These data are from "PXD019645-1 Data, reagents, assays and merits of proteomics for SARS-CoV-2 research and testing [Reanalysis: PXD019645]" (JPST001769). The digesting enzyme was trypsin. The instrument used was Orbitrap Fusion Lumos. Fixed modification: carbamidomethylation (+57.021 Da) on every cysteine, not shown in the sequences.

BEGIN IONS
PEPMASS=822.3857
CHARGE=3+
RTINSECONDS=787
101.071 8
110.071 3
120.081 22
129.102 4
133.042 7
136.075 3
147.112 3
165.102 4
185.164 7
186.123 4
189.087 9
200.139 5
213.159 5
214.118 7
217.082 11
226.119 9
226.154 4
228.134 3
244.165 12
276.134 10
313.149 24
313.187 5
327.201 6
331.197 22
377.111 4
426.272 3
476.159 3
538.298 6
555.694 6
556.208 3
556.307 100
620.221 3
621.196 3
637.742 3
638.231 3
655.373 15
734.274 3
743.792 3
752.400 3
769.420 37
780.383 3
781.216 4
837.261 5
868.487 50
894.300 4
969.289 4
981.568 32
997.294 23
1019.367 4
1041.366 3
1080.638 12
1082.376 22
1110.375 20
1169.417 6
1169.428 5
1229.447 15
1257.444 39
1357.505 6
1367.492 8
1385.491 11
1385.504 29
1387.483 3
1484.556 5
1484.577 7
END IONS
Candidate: SECCYHCLFQVLVNVPQSPK (99%)
Monoisotopic mass: 2464.1338 Da | Precursor error: +0.6 ppm | Explained intensity: 89% | Backbone bonds with an ion: 15 of 19 | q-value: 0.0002 | Order taken from the database: S1-E2, C4-H6, P16-Q17
Peak identities:
Q immonium: 101.071
H immonium: 110.071
F immonium: 120.081
y1-H2O+: 129.102
C(cam) immonium: 133.042
Y immonium: 136.075
y1+: 147.112
VL-CO internal: 185.164
VN-CO internal: 186.123
a2+: 189.087
QV-CO internal: 200.139
VL internal: 213.159
VN internal: 214.118
b2+: 217.082
PQ internal: 226.119
y2-H2O+: 226.154
QV internal: 228.134
y2+: 244.165
FQ internal: 276.134
PQS internal: 313.149
y3-H2O+: 313.187
LVN internal: 327.201
y3+: 331.197
b3+: 377.111
VLVN internal: 426.272
y5-H2O+: 538.298
b8++: 555.694
y5+: 556.307
b9-H2O++: 620.221
y6+: 655.373
b11-NH3++: 734.274
y7-NH3+: 752.400
y7+: 769.420
b6+: 837.261
y8+: 868.487
y9+: 981.568
b7+: 997.294
y10+: 1080.638
a8+: 1082.376
b8+: 1110.375
a9+: 1229.447
b9+: 1257.444
a10+: 1357.505
b10-H2O+: 1367.492
b10+: 1385.504
b11+: 1484.577